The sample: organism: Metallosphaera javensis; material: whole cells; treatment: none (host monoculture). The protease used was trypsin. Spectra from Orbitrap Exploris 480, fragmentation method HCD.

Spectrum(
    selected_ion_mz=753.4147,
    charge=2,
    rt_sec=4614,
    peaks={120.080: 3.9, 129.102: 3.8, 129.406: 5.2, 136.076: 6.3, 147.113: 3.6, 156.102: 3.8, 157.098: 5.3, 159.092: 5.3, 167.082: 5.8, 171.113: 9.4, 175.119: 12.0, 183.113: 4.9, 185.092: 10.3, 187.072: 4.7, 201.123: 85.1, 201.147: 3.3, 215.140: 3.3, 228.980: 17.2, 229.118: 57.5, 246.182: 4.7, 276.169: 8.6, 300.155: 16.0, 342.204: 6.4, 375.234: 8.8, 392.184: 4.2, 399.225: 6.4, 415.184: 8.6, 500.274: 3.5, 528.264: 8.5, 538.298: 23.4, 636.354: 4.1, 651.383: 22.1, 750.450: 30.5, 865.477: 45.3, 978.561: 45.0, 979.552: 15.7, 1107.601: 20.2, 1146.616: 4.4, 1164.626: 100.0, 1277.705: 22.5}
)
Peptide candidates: no reliable match
Measured neutral mass: 1504.815 Da